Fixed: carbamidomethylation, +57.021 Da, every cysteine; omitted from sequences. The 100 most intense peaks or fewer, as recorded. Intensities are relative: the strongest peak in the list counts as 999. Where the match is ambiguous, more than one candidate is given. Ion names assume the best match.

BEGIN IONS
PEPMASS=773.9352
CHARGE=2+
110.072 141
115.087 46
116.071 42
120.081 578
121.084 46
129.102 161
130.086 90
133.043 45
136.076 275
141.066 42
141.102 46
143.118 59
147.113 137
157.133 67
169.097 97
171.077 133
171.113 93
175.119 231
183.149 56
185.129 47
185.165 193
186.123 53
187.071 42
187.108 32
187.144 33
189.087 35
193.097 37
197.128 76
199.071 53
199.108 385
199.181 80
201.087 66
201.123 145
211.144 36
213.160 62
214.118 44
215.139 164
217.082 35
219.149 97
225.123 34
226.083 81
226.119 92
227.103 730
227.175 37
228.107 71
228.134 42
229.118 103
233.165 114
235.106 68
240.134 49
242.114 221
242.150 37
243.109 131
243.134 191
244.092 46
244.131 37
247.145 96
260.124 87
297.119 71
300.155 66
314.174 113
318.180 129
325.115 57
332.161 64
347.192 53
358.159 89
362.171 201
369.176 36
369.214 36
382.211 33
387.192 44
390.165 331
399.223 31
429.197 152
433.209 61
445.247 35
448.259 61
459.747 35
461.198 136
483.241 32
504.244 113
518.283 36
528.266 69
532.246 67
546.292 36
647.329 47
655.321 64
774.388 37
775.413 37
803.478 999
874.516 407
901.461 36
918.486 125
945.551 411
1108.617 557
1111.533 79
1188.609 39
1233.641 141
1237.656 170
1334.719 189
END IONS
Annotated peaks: 175.119 y1 | 803.478 y7 | 874.516 y8 | 945.551 y9 | 1108.617 y10 | 1237.656 y11 | 1334.719 y12 | 213.160 b2 | 546.292 y10-17(2+) | 185.165 a2 | 240.134 int(AAP) | 332.161 int(APY) | 390.165 int(PEY) | 445.247 int(PYAL) | 136.076 imm. Y
Putative IDs:
1. VLPEYAAPYALLAR [99%]
Monoisotopic mass: 1545.8555 Da
Precursor mass error: +0.2 ppm
Matched intensity: 34%
Cleavages seen: 7 of 13
Observed mass: 1545.856 Da
Residues whose order the peaks leave open: V1-L2, P8-A13

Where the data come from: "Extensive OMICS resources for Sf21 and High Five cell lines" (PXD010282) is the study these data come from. Species in the dataset: Spodoptera frugiperda and Trichoplusia ni. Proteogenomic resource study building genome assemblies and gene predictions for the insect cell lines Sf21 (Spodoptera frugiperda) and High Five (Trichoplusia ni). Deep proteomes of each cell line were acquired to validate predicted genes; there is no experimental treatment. Sample details: strain: Sf21; material: cells; extract: tryptic peptides, high pH reversed-phase prefractionated; method: MaxQuant Andromeda peak list, HCD FTMS. The protein sample was treated with trypsin for digestion. Fragment peaks have been charge-reduced to 1+ wherever their charge could be determined.